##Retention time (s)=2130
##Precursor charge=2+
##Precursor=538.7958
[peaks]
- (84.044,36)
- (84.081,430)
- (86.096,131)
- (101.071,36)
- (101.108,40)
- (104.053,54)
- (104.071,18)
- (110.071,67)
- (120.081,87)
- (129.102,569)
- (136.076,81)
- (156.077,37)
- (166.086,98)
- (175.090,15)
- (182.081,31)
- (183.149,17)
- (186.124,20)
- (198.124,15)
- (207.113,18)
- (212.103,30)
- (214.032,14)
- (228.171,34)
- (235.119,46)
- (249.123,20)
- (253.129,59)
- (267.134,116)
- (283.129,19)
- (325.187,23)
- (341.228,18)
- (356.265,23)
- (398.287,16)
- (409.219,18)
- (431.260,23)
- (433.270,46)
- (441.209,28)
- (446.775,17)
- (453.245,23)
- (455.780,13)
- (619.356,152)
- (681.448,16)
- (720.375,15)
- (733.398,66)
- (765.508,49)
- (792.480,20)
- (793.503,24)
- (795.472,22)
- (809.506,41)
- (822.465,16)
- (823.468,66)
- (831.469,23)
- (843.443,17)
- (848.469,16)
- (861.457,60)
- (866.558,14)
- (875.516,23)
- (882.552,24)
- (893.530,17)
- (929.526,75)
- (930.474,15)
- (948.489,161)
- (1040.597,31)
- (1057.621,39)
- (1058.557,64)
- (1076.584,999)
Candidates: {"KSQNPLRSF": "99%"}
Mods: none
Elemental formula: C47H77N15O14
Monoisotopic mass: 1075.5774 Da
Bond coverage: 6 of 8
Protein match: Probable ATP-dependent RNA helicase DDX56 (DDX56, Q9NY93)
Taxon: Homo sapiens
Residues whose order the peaks leave open: P5-L6, R7-S8
Labelled peaks: 84.044 (imm Q-NH3), 84.081 (imm K-NH3), 86.096 (imm L/I), 101.071 (imm Q), 101.108 (a1), 120.081 (imm F), 166.086 (y1), 198.124 (b2-H2O), 409.219 (y3), 441.209 (b4-NH3), 619.356 (y5), 733.398 (y6), 843.443 (y7-H2O), 861.457 (y7), 930.474 (y8-H2O), 948.489 (y8), 1076.584 (precursor)

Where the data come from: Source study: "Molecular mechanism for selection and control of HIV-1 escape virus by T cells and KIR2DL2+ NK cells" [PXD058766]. The study's record names Homo sapiens and Human immunodeficiency virus 1. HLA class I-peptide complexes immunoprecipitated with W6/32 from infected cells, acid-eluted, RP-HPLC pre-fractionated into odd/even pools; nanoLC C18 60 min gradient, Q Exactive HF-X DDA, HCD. Experimental condition: strain: CD4.221-C*12:02; material: B lymphoblastoid cells; treatment: HIV-1 NL4-3 PolV472A infection; genotype: virus Pol V472A mutant; time: 3 days post infection; extract: HLA class I peptides (W6/32 immunoprecipitation); fraction: odd fraction pool. The peptides were measured without protease digestion.